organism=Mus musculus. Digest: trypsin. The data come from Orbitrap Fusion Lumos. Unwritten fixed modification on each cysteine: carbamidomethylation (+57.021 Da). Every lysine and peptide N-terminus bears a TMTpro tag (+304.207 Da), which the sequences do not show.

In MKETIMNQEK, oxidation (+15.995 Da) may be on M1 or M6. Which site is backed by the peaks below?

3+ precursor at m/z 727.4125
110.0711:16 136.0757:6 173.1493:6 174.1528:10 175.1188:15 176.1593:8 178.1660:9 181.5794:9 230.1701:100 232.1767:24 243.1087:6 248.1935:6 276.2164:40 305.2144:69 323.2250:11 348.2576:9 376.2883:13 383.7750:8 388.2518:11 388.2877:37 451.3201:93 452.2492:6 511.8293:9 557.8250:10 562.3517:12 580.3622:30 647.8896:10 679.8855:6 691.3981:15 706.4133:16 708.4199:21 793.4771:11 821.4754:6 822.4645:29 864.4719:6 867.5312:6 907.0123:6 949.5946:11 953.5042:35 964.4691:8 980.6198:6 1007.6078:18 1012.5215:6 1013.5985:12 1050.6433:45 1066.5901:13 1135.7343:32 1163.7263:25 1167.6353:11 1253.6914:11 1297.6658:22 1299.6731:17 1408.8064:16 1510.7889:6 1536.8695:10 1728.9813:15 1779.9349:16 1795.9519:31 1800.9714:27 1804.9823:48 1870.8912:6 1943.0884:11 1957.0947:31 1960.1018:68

M1 is the site: M[Oxidation]KETIMNQEK. The fragment evidence, y5 at 953.5042, y6 at 1066.5901 and y9 at 1728.9813, agrees with M1 but not with M6.

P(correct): 99%
Matched peaks: 451.3201: y1; 305.2144: cleaved tag; 1050.6433: b4-CH4SO; 953.5042: y5; 580.3622: y2; 822.4645: y4; 1163.7263: b5-CH4SO; 708.4199: y3; 1408.8064: b7-CH4SO; 1728.9813: y9; 691.3981: y3-NH3; 1066.5901: y6; 1013.5985: b3; 562.3517: y2-H2O; 1167.6353: y7; 949.5946: b3-CH4SO; 1536.8695: b8-CH4SO; 557.8250: b4++; 679.8855: b6++; 867.5312: b2-NH3; 452.2492: b1